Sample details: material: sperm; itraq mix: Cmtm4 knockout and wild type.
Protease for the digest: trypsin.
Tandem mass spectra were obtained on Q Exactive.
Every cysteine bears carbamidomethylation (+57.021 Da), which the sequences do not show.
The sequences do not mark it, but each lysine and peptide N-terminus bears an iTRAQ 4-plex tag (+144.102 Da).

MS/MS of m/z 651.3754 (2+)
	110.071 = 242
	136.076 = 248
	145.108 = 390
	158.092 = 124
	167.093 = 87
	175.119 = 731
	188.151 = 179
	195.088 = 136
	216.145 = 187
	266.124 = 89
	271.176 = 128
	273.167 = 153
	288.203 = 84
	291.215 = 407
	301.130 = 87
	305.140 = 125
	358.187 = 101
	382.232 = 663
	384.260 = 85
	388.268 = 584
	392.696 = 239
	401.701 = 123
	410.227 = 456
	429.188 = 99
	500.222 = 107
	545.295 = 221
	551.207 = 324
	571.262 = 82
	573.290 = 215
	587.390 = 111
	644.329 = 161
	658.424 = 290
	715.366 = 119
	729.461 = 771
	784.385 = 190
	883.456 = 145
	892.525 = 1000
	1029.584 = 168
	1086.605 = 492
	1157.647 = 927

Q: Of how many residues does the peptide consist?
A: Residues: 11.

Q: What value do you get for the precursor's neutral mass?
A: The neutral mass is 1300.736 Da, from (m/z − 1.00728) × 2.

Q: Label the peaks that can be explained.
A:
  175.119 y1 +R
  288.203 y2 +I
  587.390 y5 +SVI
  658.424 y6 +A
  729.461 y7 +A
  892.525 y8 +Y
  1029.584 y9 +H
  1086.605 y10 +G
  216.145 b1 +A
  273.167 b2 +G
  410.227 b3 +H
  573.290 b4 +Y
  644.329 b5 +A
  715.366 b6 +A
  358.187 b6²⁺
  401.701 b7²⁺ +S
  158.092 y1-NH3
  271.176 y2-NH3
  384.260 y3-NH3
  784.385 b7-H2O
  392.696 b7-H2O²⁺
  883.456 b8-H2O
  188.151 a1
  382.232 a3
  545.295 a4
  167.093 internal GH-CO
  195.088 internal GH
  301.130 internal HY
  429.188 internal GHYA
  110.071 imm H
  136.076 imm Y
  145.108 whole tag

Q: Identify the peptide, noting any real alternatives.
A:
#1 AGHYAASVIIR (prob. 99%)

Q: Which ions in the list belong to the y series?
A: y1, y2, y5, y6, y7, y8, y9 and y10.